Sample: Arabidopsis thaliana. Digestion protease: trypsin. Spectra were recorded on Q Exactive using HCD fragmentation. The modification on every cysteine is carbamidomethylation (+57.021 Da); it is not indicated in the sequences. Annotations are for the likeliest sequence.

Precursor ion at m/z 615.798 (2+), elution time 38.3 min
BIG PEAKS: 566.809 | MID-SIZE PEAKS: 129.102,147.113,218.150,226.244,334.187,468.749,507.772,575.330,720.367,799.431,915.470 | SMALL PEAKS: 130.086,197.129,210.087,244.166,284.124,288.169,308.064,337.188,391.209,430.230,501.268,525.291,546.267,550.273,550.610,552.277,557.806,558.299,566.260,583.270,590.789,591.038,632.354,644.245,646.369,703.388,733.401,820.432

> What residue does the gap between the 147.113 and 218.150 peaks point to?
The interval measures 71.037 and matches alanine (A), residue mass 71.037.

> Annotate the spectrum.
566.809 -> prec-H3PO4 2+, 218.150 -> y2, 799.431 -> y8, 334.187 -> b3-H3PO4, 468.749 -> y9 2+, 129.102 -> y1-H2O, 915.470 -> b9-H3PO4, 147.113 -> y1, 430.230 -> y4, 284.124 -> APD internal, 703.388 -> b7-H3PO4, 525.291 -> y10 2+, 130.086 -> y1-NH3, 197.129 -> b2-H3PO4, 632.354 -> b6-H3PO4, 501.268 -> y5, 391.209 -> b4-H3PO4

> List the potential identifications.
T(ph)LHGLQAPDAK 99%

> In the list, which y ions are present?
y1, y2, y4, y5, y8, y9 and y10.

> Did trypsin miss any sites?
Missed cleavages: none.